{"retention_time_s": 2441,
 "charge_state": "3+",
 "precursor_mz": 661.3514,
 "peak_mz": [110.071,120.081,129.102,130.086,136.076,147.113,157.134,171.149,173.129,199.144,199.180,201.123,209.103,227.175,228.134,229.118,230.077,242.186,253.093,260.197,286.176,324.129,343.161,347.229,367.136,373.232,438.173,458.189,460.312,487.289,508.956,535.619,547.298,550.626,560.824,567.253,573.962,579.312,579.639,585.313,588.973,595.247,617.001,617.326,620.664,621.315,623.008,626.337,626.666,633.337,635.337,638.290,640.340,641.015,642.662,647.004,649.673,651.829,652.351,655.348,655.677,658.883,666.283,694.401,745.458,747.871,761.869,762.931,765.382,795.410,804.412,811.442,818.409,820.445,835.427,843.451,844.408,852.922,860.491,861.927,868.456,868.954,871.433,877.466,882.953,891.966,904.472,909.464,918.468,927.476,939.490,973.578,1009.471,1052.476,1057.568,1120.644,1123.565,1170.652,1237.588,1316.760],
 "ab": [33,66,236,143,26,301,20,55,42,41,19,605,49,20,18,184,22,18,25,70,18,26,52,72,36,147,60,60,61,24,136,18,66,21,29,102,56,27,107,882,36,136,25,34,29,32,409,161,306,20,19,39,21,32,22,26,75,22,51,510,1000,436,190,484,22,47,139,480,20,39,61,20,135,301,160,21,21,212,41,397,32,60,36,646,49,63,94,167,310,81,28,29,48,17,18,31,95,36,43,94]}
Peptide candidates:
1. DINDHAPVFLDREISLK 99%
Chemical formula: C88H140N24O28 | Theoretical neutral mass: 1981.0269 Da | Matched intensity: 81% | Backbone bonds with an ion: 14 of 16 | Measured neutral mass: 1981.032 Da | Order not shown by the fragments: P7-V8, R12-E13
Fragment ions: 110.071 (imm H), 120.081 (imm F), 129.102 (y1-H2O+), 130.086 (y1-NH3+), 147.113 (y1+), 201.123 (a2+), 209.103 (int. HA), 228.134 (int. IN), 229.118 (b2+), 230.077 (int. ND), 242.186 (y2-H2O+), 253.093 (int. DH), 260.197 (y2+), 286.176 (y5-H2O++), 324.129 (int. DHA), 343.161 (b3+), 347.229 (y3+), 367.136 (int. NDH), 373.232 (y6++), 438.173 (int. NDHA), 458.189 (b4+), 460.312 (y4+), 487.289 (y8++), 547.298 (y14+++), 560.824 (y9++), 567.253 (a5+), 585.313 (y15+++), 595.247 (b5+), 623.008 (y16+++), 638.290 (a6+), 655.348 (parent-H2O+++), 655.677 (parent-NH3+++), 658.883 (y11++), 666.283 (b6+), 694.401 (y12++), 745.458 (y6+), 761.869 (b13++), 762.931 (y13++), 811.442 (y14-H2O++), 818.409 (b14++), 820.445 (y14++), 843.451 (y7-NH3+), 852.922 (b15-H2O++), 860.491 (y7+), 861.927 (b15++), 868.456 (y15-H2O++), 868.954 (y15-NH3++), 877.466 (y15++), 909.464 (b16-H2O++), 918.468 (b16++), 973.578 (y8+), 1009.471 (b9+), 1120.644 (y9+), 1237.588 (b11+), 1316.760 (y11+)

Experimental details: Fragmentation mode: HCD. The peptides are synthetic standards.